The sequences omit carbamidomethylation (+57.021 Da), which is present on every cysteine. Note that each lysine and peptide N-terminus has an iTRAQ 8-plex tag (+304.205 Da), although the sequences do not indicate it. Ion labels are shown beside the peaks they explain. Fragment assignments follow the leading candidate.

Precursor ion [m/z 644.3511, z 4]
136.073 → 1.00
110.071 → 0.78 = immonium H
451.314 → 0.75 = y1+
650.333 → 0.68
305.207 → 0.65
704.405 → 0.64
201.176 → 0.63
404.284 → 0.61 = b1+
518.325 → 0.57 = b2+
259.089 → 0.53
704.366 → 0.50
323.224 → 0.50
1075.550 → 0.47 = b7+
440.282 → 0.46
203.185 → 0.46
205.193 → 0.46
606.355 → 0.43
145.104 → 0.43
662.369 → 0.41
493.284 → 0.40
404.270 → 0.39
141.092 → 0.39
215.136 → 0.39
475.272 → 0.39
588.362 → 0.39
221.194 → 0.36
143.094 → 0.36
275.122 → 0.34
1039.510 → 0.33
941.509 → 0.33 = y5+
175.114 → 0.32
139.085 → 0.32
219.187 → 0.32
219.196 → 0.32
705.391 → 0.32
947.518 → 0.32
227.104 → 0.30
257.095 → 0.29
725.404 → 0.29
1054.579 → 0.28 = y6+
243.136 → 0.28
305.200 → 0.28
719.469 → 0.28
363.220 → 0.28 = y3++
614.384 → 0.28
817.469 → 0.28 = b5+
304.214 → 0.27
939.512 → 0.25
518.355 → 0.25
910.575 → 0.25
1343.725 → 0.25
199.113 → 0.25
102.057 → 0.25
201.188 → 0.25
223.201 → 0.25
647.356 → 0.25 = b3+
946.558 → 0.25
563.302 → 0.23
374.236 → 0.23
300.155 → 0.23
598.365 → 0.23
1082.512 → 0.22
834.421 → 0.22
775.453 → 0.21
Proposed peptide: VNEGLEEINAFLTDHHK
Chance of being right: 99%
Chemical formula: C100[13C]14H180N30[15N]2O35 | Precursor mass error: +2.1 ppm | Matched intensity: 19% | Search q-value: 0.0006 | From protein: Phosphatidylinositol-specific phospholipase C X domain-containing protein (PLCXD3, A0ABI7Z403) | Species: Felis catus | Order taken from the database: G4-L5, I8-F11, T13-D14

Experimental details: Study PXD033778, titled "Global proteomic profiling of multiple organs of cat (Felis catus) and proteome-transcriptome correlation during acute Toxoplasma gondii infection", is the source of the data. The sample material stems from Felis catus. Tissue lysed in urea/thiourea, trypsin digestion, 8-plex iTRAQ labelling, SCX into 20 fractions, nanoLC on C18, TripleTOF 5600 data-dependent acquisition. Proteins were subjected to digestion with trypsin. Run on TripleTOF 5600.